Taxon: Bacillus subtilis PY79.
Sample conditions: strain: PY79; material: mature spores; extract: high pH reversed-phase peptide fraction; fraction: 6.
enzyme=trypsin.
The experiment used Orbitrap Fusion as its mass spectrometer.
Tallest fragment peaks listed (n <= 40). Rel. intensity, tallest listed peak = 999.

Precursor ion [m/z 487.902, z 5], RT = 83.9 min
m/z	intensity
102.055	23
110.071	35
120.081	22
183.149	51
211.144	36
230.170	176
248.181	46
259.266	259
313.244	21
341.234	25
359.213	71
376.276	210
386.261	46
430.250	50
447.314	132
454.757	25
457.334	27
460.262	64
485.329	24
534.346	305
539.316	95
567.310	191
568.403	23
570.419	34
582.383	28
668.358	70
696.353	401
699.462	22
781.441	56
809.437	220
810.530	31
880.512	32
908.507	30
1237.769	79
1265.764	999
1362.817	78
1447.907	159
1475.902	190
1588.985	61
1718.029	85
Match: (tmt)-EAHELVK(tmt)PILEAISAK(tmt)
Confidence: 0.99
PTMs: a TMT 6/10/11-plex tag on the N-terminus, a TMT 6/10/11-plex tag on K7 and a TMT 6/10/11-plex tag on K16
Calculated mass: 2434.4768 Da
Share of listed intensity explained: 88%
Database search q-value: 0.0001
Protein match: 6-phosphogluconate dehydrogenase, NADP(+)-dependent, decarboxylating (gndA, P80859)
Location: 147-162
Taxon: Bacillus subtilis
Neutral mass: 2434.474 Da
Peak annotations: 1265.764: b7, 696.353: b4, 534.346: y3, 809.437: b5, 376.276: y1, 567.310: b3, 1475.902: b9, 230.170: whole tag, 1447.907: a9, 447.314: y2, 539.316: a3, 1718.029: b11, 1237.769: a7, 1362.817: b8, 359.213: b1, 668.358: a4, 1588.985: b10, 781.441: a5, 183.149: internal-PI-28, 430.250: b2, 211.144: internal-PI, 110.071: H immonium, 570.419: internal-LVK(tmt), 880.512: a6, 908.507: b6, 457.334: internal-VK(tmt), 454.757: b6^2+, 568.403: internal-K(tmt)PI, 102.055: E immonium, 699.462: internal-ELVK(tmt)